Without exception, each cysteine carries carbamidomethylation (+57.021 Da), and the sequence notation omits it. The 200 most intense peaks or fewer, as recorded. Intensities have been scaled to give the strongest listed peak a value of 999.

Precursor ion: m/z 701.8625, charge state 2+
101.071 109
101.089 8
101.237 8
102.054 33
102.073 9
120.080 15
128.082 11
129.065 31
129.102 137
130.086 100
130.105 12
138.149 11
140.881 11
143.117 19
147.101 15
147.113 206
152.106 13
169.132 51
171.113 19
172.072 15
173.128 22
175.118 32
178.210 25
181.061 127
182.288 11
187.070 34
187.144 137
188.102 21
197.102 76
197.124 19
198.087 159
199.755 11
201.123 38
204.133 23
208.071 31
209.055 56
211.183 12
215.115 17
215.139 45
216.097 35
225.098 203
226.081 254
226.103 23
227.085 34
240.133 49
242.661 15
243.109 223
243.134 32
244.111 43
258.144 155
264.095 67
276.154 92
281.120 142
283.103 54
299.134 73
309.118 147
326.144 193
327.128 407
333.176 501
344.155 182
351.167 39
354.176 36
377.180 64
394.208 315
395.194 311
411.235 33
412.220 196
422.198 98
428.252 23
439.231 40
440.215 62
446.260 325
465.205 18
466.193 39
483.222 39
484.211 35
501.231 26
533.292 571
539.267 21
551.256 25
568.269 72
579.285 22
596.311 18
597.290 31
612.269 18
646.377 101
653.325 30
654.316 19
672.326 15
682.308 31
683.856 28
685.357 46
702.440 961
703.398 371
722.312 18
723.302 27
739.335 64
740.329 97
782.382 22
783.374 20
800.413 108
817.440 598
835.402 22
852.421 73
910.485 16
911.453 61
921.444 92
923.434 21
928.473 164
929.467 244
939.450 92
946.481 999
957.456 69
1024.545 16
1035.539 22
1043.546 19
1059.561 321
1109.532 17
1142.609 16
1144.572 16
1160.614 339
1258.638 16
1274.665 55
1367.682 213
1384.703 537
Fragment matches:
101.071	a1
102.054	imm. E
129.102	y1-H2O
130.086	y1-NH3
130.105	y1-H2O isotope
143.117	int(GL-CO)
147.113	y1
171.113	int(GL)
172.072	int(NG)
173.128	int(LS-CO)
187.070	int(GE)
187.144	int(TI-CO)
188.102	int(NT-CO)
198.087	int(NT-H2O)
201.123	int(LS)
215.115	a2
215.139	int(TI)
216.097	int(NT)
225.098	b2-H2O
226.081	b2-NH3
226.103	b2-H2O isotope
227.085	b2-NH3 isotope
243.109	b2
243.134	int(IE)
244.111	b2 isotope
258.144	y2-H2O
276.154	y2
326.144	b3-H2O
327.128	b3-NH3
333.176	y3
344.155	b3
428.252	y4-H2O
439.231	b4-H2O
440.215	b4-NH3
446.260	y4
533.292	y5
568.269	b5-H2O
646.377	y6
682.308	b6-H2O
739.335	b7-H2O
800.413	y8-NH3
817.440	y8
852.421	b8-H2O
928.473	y9-H2O
929.467	a9
939.450	b9-H2O
946.481	y9
957.456	b9
1059.561	y10
1142.609	y11-H2O
1160.614	y11
1274.665	y12
Likeliest peptide: QNTIENGLSLGEK (confident)
Modifications: none | Formula: C58H99N17O23 | Error: +0.3 ppm | Intensity explained: 60% | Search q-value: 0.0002 | Precursor neutral mass: 1401.710 Da | Order not shown by the fragments: N6-G7

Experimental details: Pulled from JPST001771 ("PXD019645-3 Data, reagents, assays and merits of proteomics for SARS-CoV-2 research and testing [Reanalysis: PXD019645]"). Sample details: material: cells. Cleaved with trypsin. Mass spectrometer: Orbitrap Fusion Lumos.